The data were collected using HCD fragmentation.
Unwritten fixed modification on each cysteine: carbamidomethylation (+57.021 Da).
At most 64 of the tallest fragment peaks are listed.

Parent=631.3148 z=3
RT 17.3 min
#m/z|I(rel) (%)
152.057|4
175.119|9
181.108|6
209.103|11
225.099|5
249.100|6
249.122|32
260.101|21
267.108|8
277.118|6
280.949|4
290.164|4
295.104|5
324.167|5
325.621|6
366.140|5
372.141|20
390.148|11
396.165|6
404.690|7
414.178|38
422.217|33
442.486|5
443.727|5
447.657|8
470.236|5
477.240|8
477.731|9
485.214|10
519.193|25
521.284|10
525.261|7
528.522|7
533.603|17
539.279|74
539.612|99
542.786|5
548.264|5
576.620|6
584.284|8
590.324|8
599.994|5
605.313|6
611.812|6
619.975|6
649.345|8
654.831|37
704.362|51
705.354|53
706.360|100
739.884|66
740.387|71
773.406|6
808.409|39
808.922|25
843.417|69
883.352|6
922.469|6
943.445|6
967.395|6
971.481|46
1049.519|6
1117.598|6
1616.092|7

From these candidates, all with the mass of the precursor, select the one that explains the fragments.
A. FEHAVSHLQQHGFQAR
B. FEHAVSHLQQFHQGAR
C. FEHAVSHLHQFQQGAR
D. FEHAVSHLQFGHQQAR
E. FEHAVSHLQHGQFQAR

E, sequence FEHAVSHLQHGQFQAR. b and y ions matched to peaks: 17 for A, 16 for B, 13 for C, 16 for D and 19 for E.

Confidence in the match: near certain
Explained peaks: 175.119 y1+, 521.284 y4+, 649.345 y5+, 706.360 y6+, 843.417 y7+, 422.217 y7++, 971.481 y8+, 542.786 y9++, 654.831 y11++, 704.362 y12++, 739.884 y13++, 808.409 y14++, 539.279 y14+++, 277.118 b2+, 414.178 b3+, 485.214 b4+, 584.284 b5+, 404.690 b7++, 1049.519 b9+, 525.261 b9++, 477.731 y8-NH3++, 396.165 b3-H2O+, 249.122 a2+, 181.108 internal HA-CO, 209.103 internal HA, 225.099 internal SH, 249.100 internal EH-H2O, 267.108 internal EH, 324.167 internal VSH, 539.612 y14+++ iso1, 740.387 y13++ iso1